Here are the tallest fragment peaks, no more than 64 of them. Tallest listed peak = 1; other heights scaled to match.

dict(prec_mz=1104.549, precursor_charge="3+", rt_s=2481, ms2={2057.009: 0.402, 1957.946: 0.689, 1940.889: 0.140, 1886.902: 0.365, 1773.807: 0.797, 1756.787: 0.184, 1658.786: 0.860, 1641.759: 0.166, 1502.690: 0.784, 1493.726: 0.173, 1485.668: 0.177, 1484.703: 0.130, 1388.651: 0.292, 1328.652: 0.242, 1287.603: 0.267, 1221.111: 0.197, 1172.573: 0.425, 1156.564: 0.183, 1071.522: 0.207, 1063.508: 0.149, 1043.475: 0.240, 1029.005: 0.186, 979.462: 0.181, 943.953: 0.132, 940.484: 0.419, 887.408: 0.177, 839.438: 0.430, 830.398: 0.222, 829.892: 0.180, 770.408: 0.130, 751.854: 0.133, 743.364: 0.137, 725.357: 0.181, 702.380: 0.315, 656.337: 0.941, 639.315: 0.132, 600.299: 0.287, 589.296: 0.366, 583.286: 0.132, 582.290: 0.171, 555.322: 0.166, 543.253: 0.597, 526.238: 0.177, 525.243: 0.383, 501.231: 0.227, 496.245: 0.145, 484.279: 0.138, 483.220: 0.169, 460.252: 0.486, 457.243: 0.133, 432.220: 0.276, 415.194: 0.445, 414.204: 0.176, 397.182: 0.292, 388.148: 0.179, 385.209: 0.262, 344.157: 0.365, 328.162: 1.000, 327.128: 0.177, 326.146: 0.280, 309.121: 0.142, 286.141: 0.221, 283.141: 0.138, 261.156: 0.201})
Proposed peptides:
1. [Carbamidomethyl]-AAQSQLSQGDLVVAIDGVNTDTMTHLEAQNK (low)
Precursor neutral mass: 3310.625 Da
Identified fragments: 261.156 -> y2, 286.141 -> internal-GDL, 326.146 -> internal-QSQ-H2O, 328.162 -> b3, 344.157 -> internal-QSQ, 385.209 -> internal-GDLV, 388.148 -> internal-SQGD, 397.182 -> b4-H2O, 415.194 -> b4, 457.243 -> internal-QSQL, 460.252 -> y4, 525.243 -> b5-H2O, 543.253 -> b5, 589.296 -> y5, 639.315 -> b6-NH3, 656.337 -> b6, 702.380 -> y6, 725.357 -> b7-H2O, 743.364 -> b7, 751.854 -> y13(2+), 829.892 -> y15(2+), 830.398 -> y15(2+) M+1, 839.438 -> y7, 887.408 -> y16(2+), 940.484 -> y8, 943.953 -> y17(2+), 979.462 -> y18(2+), 1029.005 -> y19(2+), 1043.475 -> b10, 1071.522 -> y9, 1156.564 -> b11, 1172.573 -> y10, 1221.111 -> y23(2+), 1287.603 -> y11, 1328.652 -> y25(2+), 1388.651 -> y12, 1485.668 -> y13-NH3, 1502.690 -> y13, 1641.759 -> y15-NH3, 1658.786 -> y15, 1756.787 -> y16-NH3, 1773.807 -> y16, 1886.902 -> y17, 1940.889 -> y18-NH3, 1957.946 -> y18, 2057.009 -> y19

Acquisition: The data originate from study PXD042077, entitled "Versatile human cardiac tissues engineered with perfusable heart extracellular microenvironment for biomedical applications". The sample was obtained from Sus scrofa domesticus. Experimental condition: material: decellularized heart extracellular matrix hydrogel. Proteolysis: trypsin. Fragmentation by HCD; spectra measured on Q Exactive HF.